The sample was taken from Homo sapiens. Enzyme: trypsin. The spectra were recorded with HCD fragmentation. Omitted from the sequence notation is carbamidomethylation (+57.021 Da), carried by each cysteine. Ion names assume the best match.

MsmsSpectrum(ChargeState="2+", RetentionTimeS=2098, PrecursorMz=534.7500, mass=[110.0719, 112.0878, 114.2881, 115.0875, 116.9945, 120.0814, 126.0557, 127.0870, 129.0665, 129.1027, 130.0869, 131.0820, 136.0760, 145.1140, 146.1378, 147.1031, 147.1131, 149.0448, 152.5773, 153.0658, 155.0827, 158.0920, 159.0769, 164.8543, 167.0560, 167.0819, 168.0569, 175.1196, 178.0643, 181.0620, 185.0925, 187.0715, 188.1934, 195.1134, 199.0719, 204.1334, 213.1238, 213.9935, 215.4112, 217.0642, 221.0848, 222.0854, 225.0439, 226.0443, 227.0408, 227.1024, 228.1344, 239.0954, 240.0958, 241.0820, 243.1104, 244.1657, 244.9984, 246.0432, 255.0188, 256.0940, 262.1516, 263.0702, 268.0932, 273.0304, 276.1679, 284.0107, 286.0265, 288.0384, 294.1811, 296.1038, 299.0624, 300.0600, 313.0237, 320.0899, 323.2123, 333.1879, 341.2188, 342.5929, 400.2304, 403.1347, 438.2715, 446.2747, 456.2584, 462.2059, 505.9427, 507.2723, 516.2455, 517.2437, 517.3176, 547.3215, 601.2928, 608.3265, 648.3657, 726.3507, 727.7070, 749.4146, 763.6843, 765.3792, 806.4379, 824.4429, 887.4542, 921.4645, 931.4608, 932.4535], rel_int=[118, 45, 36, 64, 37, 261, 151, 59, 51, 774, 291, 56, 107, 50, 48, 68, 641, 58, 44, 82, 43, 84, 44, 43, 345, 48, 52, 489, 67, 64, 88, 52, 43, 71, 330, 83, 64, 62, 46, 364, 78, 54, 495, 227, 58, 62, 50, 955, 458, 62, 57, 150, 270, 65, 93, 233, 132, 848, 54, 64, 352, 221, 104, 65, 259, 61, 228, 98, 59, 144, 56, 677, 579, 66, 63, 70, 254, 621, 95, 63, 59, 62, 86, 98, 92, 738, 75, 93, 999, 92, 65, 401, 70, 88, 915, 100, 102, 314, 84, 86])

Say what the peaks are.
y1 175.1196
y2 262.1516
y3 333.1879
y4 446.2747
y5 547.3215
y6 648.3657
y7 749.4146
y8 806.4379
y9 921.4645
b2 263.0702
b3 320.0899
y1-NH3 158.0920
b2-CH4SO 199.0719
b3-CH4SO 256.0940
b4-H2O 403.1347
Imm-R-NH3 112.0878

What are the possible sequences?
{"M(ox)DGTTTIASR": 0.90}

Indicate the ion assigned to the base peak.
The peak at m/z 648.3657 is assigned to y6, which represents the last 6 residues (TTIASR), charge 1+.

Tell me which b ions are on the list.
b2 and b3.

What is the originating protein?
DNA excision repair protein ERCC-6 (ERCC6, Q03468), residues 885 to 894.

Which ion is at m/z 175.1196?
What appears at m/z 175.1196 is y1, namely the last residue (R), charge 1+.